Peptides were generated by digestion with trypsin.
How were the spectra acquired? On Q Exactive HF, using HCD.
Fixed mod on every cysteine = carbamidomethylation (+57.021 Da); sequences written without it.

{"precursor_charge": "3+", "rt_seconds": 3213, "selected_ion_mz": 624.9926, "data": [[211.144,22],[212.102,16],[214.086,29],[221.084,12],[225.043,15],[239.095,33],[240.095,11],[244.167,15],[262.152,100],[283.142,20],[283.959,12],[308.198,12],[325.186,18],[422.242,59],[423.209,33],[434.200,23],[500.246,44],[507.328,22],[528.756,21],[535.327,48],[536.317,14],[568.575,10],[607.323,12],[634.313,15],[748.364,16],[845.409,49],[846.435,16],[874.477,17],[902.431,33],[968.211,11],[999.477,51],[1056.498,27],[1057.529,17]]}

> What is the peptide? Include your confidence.
IPPLNPGQGPGPNK(lac)GDSR (prob. 90%)

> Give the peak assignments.
211.14 b2+; 212.10 internal-NP; 262.15 y2+; 283.14 internal-PGQ; 308.20 b3+; 325.19 internal-PLN; 422.24 internal-PPLN; 423.21 y7++; 434.20 y4+; 500.25 y9++; 507.33 a5+; 528.76 y10++; 535.33 b5+; 607.32 internal-PLNPGQ; 634.31 y5+; 748.36 y6+; 845.41 y7+; 874.48 b9+; 902.43 y8+; 999.48 y9+; 1056.50 y10+

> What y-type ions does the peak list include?
y2, y4, y5, y6, y7, y8, y9 and y10.

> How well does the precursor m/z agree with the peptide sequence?
The m/z calculates to 624.9903, so the error is +3.7 ppm.

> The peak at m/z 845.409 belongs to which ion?
Assignment for m/z 845.409: y7+, i.e. the last 7 residues (PNKGDSR), charge 1+.